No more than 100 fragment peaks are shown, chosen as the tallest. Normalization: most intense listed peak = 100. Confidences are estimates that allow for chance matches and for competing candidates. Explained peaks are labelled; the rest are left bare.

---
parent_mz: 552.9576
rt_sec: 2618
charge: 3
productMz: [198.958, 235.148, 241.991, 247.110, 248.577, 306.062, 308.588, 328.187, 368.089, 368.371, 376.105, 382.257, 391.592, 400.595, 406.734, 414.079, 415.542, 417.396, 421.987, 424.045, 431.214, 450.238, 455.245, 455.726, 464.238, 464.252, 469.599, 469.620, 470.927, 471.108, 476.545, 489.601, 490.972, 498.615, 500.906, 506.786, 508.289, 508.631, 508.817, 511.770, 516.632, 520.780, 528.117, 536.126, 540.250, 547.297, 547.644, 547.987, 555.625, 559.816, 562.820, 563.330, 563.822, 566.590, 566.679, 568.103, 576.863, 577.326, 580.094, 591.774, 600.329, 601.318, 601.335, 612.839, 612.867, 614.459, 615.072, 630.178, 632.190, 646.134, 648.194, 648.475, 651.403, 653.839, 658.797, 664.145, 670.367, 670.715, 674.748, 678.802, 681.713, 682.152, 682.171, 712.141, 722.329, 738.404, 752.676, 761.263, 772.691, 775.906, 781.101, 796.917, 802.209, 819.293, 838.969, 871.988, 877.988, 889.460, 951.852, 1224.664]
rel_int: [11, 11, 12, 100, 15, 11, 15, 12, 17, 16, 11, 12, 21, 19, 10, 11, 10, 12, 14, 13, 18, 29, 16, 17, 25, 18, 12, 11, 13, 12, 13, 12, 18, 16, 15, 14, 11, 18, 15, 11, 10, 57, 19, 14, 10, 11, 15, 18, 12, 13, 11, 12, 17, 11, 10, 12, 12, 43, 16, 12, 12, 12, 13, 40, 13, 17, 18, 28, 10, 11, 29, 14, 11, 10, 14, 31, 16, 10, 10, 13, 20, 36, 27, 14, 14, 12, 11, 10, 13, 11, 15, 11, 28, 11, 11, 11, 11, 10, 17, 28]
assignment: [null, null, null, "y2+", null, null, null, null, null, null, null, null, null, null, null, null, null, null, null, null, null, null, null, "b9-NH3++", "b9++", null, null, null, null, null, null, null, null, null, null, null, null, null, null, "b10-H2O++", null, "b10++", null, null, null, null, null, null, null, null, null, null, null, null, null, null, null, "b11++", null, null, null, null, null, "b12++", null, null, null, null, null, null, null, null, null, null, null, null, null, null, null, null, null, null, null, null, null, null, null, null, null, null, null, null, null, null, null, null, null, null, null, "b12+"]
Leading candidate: KGTPHTTGFLLAWPM (confidence 90%)
Formula: C78H117N19O19S
Precursor mass error: +1.0 ppm
Matched intensity: 19%
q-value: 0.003
Protein match: Pancreatic secretory granule membrane major glycoprotein GP2 (Gp2, Q9D733)
Position in protein: 506-520
Measured neutral mass: 1655.851 Da

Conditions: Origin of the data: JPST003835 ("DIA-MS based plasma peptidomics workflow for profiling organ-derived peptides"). The sample was obtained from Mus musculus. Sample conditions: material: pancreas; extract: endogenous peptide extract. Enzyme field: none; sample not digested. These spectra were measured on timsTOF HT.